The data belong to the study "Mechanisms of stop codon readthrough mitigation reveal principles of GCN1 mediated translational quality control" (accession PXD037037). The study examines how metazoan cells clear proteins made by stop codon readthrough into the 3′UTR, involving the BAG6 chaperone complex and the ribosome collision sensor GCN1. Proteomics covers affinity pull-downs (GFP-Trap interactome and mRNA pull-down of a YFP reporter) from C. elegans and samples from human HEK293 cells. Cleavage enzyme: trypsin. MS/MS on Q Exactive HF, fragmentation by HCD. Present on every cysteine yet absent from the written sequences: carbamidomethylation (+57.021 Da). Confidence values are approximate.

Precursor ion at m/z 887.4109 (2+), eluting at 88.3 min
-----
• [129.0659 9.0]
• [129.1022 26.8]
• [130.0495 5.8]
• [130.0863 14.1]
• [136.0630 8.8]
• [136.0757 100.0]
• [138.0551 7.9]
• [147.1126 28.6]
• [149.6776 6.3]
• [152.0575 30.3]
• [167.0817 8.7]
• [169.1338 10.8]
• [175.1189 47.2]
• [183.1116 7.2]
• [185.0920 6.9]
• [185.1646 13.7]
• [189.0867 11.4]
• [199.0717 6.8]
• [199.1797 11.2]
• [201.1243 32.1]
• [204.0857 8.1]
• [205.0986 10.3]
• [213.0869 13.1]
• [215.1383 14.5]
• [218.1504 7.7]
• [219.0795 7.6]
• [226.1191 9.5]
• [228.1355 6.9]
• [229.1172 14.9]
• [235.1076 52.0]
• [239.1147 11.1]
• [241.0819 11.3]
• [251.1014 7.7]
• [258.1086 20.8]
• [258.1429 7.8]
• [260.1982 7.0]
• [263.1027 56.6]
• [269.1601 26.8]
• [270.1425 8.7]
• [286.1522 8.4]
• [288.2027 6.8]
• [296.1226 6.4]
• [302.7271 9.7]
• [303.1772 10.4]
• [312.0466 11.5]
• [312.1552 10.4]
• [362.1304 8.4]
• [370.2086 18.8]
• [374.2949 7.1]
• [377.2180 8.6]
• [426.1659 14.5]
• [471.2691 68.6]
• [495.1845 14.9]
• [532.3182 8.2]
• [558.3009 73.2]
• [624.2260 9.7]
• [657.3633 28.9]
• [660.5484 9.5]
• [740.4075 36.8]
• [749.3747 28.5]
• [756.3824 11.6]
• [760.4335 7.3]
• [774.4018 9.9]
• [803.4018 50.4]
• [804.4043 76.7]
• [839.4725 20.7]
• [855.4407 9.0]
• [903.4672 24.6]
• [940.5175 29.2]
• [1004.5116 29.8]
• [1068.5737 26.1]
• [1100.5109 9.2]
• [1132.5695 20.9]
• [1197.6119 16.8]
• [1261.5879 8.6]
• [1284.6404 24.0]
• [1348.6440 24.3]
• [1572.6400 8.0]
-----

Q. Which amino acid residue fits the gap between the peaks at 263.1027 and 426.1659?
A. Difference 163.0632, in line with tyrosine (Y) (residue mass 163.0633).

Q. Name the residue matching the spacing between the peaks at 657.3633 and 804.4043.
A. The spacing comes out at 147.0410. That corresponds to methionine (M) with oxidation, residue mass 147.0354.

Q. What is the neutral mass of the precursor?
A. The calculation (m/z − 1.00728) × 2 returns 1772.807 Da.

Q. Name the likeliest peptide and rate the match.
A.
1. DFYSEQTVM[Oxidation]VSPAQR: 99%

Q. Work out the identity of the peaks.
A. 175.1189 [y1+]; 303.1772 [y2+]; 471.2691 [y4+]; 558.3009 [y5+]; 657.3633 [y6+]; 804.4043 [y7+]; 903.4672 [y8+]; 1004.5116 [y9+]; 1132.5695 [y10+]; 1348.6440 [y12+]; 263.1027 [b2+]; 426.1659 [b3+]; 286.1522 [y2-NH3+]; 740.4075 [y7-CH4SO+]; 839.4725 [y8-CH4SO+]; 940.5175 [y9-CH4SO+]; 1068.5737 [y10-CH4SO+]; 495.1845 [b4-H2O+]; 624.2260 [b5-H2O+]; 235.1076 [a2+]; 167.0817 [int SP-H2O]; 183.1116 [int TV-H2O]; 185.0920 [int SP]; 201.1243 [int TV]; 251.1014 [int YS]; 258.1086 [int EQ]; 136.0757 [immonium Y]

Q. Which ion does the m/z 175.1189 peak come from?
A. m/z: 175.1189 | Ion: y1+ | Description: the last residue (R), charge 1+

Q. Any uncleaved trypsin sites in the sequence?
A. None.

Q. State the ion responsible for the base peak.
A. Ion immonium Y is the peak at m/z 136.0757: the immonium ion of tyrosine.